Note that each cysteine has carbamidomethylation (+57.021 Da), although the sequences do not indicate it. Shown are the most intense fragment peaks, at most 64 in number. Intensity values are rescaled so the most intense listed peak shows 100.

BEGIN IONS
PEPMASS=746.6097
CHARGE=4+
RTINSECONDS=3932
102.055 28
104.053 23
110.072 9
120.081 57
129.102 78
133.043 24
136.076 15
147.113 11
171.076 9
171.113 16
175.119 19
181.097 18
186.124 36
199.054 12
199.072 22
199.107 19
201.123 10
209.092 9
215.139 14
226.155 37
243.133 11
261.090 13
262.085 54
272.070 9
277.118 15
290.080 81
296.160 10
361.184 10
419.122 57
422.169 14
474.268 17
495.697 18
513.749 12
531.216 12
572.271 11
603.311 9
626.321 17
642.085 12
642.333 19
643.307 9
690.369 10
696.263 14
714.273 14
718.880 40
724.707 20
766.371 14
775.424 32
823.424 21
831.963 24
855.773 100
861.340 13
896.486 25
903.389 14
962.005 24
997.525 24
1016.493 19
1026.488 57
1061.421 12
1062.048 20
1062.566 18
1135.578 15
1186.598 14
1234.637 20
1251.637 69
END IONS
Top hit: CEEPPTFEAMELIGKPKPYYEIGER (0.99)
Calculated monoisotopic mass: 2982.4143 Da; Cleavages seen: 19 of 24; Organism: Homo sapiens; Measured neutral mass: 2982.410 Da
Peak labels:
  175.119 y1
  361.184 y3
  181.097 y3^2
  474.268 y4
  603.311 y5
  766.371 y6
  1026.488 y8
  513.749 y8^2
  1251.637 y10
  626.321 y10^2
  690.369 y11^2
  718.880 y12^2
  775.424 y13^2
  831.963 y14^2
  896.486 y15^2
  962.005 y16^2
  997.525 y17^2
  1062.048 y18^2
  1135.578 y19^2
  1234.637 y21^2
  823.424 y21^3
  855.773 y22^3
  642.085 y22^4
  290.080 b2
  419.122 b3
  714.273 b6
  861.340 b7
  1061.421 b9
  272.070 b2-H2O
  696.263 b6-H2O
  133.043 a1
  262.085 a2
  171.113 int IG
  186.124 int GK
  199.107 int PT
  215.139 int EL-CO
  226.155 int KP
  243.133 int EL
  261.090 int ME
  277.118 int FE
  296.160 int PPT
  572.271 int PPTFE
  643.307 int PPTFEA
  102.055 imm. E
  104.053 imm. M
  120.081 imm. F
  136.076 imm. Y
  642.333 y22^4 13C

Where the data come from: The sample under study is from Homo sapiens. Sample details: material: ejaculated spermatozoa. Fragmentation type: HCD.